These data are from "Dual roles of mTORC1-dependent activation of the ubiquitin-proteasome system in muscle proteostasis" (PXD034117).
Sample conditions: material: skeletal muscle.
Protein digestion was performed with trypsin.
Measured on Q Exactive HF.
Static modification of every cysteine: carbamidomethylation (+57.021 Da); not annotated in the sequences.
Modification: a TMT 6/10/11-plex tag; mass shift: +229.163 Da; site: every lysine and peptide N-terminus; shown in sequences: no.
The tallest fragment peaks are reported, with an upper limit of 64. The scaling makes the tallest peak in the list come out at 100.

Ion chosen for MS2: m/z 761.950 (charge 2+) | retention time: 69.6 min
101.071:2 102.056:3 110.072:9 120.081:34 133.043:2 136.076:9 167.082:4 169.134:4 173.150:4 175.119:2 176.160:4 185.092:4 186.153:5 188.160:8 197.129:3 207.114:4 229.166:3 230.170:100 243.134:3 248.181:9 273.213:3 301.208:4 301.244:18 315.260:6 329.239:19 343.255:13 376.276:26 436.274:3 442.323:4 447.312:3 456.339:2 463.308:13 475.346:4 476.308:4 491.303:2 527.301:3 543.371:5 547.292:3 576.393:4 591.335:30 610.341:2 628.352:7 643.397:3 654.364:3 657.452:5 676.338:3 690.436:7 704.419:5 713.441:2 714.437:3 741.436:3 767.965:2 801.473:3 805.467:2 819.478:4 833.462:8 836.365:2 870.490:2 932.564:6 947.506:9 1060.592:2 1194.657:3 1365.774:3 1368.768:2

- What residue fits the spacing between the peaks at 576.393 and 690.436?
  The two peaks differ by 114.043; this matches asparagine (N), residue mass 114.043.

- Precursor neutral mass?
  From (m/z − 1.00728) × 2 we get 1521.885 Da.

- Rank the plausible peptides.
  VFDLENLSK (almost certain)

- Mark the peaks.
  102.056 is immonium E, 120.081 is immonium F, 230.170 is intact tag, 243.134 is internal-LE, 301.244 is a1, 329.239 is b1, 376.276 is y1, 463.308 is y2, 476.308 is b2, 576.393 is y3, 591.335 is b3, 690.436 is y4, 704.419 is b4, 801.473 is y5-18, 805.467 is a5, 819.478 is y5, 833.462 is b5, 932.564 is y6, 947.506 is b6, 1060.592 is b7, 1194.657 is y8

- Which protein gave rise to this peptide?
  Aspartoacylase (Aspa, Q8R3P0), residues 71 to 79.